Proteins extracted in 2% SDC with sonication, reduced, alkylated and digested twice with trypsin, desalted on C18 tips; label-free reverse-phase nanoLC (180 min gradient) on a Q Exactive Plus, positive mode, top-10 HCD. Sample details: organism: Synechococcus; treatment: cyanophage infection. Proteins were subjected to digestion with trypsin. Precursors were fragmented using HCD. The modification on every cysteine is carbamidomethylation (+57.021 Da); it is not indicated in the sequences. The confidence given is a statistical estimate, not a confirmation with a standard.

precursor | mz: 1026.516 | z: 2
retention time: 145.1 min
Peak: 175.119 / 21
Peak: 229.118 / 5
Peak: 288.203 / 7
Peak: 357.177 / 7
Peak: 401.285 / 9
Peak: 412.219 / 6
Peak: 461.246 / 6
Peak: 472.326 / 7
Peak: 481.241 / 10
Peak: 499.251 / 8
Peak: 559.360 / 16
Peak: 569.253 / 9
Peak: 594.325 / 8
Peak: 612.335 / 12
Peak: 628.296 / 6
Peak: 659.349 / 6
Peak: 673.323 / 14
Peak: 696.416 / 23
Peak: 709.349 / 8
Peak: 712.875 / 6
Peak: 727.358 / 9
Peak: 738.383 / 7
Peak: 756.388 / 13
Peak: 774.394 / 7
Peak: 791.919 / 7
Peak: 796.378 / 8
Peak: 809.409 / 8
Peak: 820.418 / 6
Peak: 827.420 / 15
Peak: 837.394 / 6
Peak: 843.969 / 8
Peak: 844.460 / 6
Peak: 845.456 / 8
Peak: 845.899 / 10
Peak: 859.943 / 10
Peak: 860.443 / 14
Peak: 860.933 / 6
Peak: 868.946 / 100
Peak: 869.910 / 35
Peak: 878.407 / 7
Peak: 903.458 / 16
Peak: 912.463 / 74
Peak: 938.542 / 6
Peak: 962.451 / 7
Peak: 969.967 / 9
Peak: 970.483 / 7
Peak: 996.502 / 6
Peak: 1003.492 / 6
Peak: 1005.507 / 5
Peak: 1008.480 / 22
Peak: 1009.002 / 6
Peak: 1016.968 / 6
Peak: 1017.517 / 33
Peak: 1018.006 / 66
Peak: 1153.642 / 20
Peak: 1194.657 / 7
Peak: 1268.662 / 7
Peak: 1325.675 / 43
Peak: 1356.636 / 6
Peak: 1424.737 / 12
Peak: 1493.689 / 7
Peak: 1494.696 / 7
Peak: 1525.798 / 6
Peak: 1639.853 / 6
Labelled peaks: nothing assigned
ID: unassigned